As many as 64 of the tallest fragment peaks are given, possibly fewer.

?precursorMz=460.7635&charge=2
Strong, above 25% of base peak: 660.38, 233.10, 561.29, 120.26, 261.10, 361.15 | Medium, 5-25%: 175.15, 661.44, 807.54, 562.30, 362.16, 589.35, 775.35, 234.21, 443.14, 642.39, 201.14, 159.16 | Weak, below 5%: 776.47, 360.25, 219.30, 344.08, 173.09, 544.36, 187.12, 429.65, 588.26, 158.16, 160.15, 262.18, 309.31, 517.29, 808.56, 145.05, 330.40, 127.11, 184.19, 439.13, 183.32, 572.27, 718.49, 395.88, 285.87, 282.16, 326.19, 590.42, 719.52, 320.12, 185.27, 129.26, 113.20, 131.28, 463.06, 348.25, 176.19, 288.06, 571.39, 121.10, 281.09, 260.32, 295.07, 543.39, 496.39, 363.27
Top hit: LFVTVGER
Confidence: confident, 98%
Mods: none; Chemical formula: C42H69N11O12; Intensity explained: 75%; Bond coverage: 5 of 7; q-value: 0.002
Peak identities: imm F 120.26; y1-17 158.16; y1 175.15; a2 233.10; b2 261.10; b3 360.25; y3 361.15; y5-17 544.36; y5 561.29; y5 isotope 562.30; a6 589.35; y6-18 642.39; y6 660.38; y6 isotope 661.44; y7 807.54; y7 isotope 808.56

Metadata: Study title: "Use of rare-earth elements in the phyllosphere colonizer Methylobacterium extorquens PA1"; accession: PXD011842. Source organism: Methylorubrum extorquens PA1. The sample: strain: PA1; material: bacterial cells. Peptides were generated by digestion with trypsin. Acquisition details: instrument Orbitrap Fusion, fragmentation HCD. Expect fragment mass errors of up to 0.5 m/z.